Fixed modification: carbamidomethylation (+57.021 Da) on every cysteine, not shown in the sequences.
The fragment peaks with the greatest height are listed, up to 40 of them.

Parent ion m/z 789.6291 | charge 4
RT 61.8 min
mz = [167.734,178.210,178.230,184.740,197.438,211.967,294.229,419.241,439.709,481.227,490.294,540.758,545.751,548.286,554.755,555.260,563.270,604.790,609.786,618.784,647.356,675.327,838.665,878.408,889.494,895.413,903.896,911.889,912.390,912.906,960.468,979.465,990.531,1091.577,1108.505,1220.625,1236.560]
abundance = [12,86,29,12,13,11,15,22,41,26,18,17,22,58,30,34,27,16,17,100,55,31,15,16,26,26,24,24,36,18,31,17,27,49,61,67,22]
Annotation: 419.24 y3; 548.29 y4; 647.36 y5; 889.49 y6; 990.53 y7; 1091.58 y8; 1220.63 y9; 960.47 y15++; 490.29 b4; 878.41 b8; 439.71 b8++; 979.47 b9; 1108.51 b10; 554.76 b10++; 1236.56 b11; 618.78 b11++; 675.33 b12++; 911.89 b16++; 895.41 y14-NH3++; 481.23 b9-H2O++; 545.75 b10-H2O++; 609.79 b11-H2O++; 555.26 b10++ isotope; 912.39 b16++ isotope
Peptide call: RPVHGESDTEQLQDDDIETTK[GG]VEMLR - 0.99
Calculated monoisotopic mass: 3154.4837 Da
Precursor error: +1.1 ppm
Matched intensity: 74%
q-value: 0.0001
Residues the ladder does not order: R1-H4, G5-D8, Q13-D16, M24-R26

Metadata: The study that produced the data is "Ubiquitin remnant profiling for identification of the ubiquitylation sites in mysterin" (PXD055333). The biological material was derived from Homo sapiens. Conditions of this sample: strain: HEK293T; material: cells; genotype: mysterin RING finger and RZ finger mutant (H4014N/H4509A) overexpression; extract: K-ε-GG ubiquitin remnant peptide enrichment. Protease used: trypsin. The peptide ions were fragmented by HCD; the mass spectrometer was Orbitrap Fusion Lumos.